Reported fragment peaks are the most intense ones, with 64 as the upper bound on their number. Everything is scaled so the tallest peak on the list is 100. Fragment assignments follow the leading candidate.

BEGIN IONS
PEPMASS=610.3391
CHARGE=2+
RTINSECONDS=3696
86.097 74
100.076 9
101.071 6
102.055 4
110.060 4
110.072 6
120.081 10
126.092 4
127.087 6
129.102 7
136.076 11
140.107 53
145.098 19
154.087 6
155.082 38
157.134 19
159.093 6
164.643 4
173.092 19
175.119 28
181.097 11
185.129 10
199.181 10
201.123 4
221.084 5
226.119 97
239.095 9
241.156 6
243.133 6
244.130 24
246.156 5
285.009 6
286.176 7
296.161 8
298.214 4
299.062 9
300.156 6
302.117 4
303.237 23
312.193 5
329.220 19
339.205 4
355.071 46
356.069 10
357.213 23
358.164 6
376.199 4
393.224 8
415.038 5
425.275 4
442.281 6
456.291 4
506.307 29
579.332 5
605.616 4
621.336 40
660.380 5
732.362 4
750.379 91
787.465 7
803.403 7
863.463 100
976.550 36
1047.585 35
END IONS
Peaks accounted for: {"y1": 175.12, "y2": 246.16, "y3": 393.22, "y4": 506.31, "y5": 621.34, "y6": 750.38, "y7": 863.46, "y8": 976.55, "y9": 1047.59, "b2": 173.09, "b3": 244.13, "b4": 357.21, "y3-NH3": 376.20, "y6-H2O": 732.36, "b2-H2O": 155.08, "b3-H2O": 226.12, "b4-H2O": 339.21, "a2": 145.10, "a4": 329.22, "int AL-CO": 157.13, "int AL": 185.13, "int IE": 243.13, "int TAL": 286.18, "int ALI": 298.21, "int IED": 358.16, "immonium L/I": 86.10, "immonium E": 102.06, "immonium F": 120.08}
Suggested sequence: ATALIEDIFAR, secure
PTMs: none; Molecular formula: C55H90N14O17; Calculated mass: 1218.6608 Da; Error: +2.3 ppm; Bond coverage: 9 of 10; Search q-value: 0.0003; Protein: tRNA dimethylallyltransferase (TRIT1, Q9H3H1); Observed mass: 1218.664 Da

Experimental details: Sample organism: Homo sapiens. The sample: strain: U2OS; material: cells (histone gel bands from total extract). The enzyme used for digestion was trypsin. These are HCD spectra acquired on Q Exactive HF.